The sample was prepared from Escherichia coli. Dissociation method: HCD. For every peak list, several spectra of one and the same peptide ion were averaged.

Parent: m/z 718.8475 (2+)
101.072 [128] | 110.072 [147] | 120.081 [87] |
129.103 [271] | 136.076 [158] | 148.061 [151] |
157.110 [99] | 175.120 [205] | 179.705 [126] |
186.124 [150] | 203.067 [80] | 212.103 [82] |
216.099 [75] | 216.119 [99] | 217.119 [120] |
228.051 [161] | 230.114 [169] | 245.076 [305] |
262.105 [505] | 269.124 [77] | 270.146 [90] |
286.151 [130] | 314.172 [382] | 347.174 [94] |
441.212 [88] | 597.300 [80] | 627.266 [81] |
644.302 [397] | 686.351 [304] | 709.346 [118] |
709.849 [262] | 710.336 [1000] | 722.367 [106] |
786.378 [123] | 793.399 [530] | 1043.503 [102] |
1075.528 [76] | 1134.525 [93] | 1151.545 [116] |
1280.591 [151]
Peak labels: 175.120 -> y1 +R; 722.367 -> y6; 793.399 -> y7 +A; 1151.545 -> y11; 1280.591 -> y12 +E; 286.151 -> b2 +RE; 644.302 -> b6; 786.378 -> b8 +AA; 1134.525 -> b11 +FSN; 157.110 -> y1-H2O; 269.124 -> b2-NH3; 709.849 -> p-H2O²⁺; 710.336 -> p-NH3²⁺; 101.072 -> Q immonium; 120.081 -> F immonium
ID: REVSGDAAFSNQR (0.99)
Species: Escherichia coli